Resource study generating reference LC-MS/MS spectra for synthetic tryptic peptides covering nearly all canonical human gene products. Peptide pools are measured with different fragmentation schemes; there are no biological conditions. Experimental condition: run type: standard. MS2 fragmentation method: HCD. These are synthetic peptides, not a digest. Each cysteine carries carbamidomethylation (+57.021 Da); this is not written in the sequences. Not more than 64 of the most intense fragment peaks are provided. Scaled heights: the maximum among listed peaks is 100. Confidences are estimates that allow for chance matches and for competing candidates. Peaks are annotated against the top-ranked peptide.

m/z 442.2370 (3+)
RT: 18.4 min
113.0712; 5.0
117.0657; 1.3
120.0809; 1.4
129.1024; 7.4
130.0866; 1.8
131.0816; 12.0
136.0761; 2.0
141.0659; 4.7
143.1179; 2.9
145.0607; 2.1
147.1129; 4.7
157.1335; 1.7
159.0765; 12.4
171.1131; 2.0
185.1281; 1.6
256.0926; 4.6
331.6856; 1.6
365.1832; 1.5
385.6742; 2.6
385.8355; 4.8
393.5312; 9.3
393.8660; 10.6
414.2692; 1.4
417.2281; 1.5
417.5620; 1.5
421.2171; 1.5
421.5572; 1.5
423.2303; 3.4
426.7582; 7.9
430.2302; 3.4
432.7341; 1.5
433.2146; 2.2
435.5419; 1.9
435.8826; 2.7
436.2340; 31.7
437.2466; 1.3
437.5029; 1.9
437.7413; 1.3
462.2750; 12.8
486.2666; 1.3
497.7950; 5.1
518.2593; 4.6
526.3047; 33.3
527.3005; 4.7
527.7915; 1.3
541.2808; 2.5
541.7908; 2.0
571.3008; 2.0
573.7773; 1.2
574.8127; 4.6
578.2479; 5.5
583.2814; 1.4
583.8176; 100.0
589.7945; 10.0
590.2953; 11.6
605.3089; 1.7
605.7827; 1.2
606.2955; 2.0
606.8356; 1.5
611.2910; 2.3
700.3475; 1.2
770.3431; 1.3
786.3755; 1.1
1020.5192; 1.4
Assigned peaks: 129.10 is y1-H2O, 130.09 is y1-NH3, 131.08 is a2, 141.07 is b2-H2O, 143.12 is int(GL-CO), 147.11 is y1, 159.08 is b2, 171.11 is int(GL), 256.09 is b3-H2O, 414.27 is y4, 423.23 is y14^3, 426.76 is y9^2, 436.23 is p-H2O^3, 462.28 is y10^2, 497.80 is y11^2, 526.30 is y12^2, 574.81 is y13-H2O^2, 583.82 is y13^2, 589.79 is b14^2, 590.30 is b14^2 M+1
Match: GTDGAAGPRGAPGLK (0.99)
Elemental formula: C55H93N19O19
Calculated monoisotopic mass: 1323.6895 Da
Mass error: -0.3 ppm
Backbone bonds with an ion: 8 of 14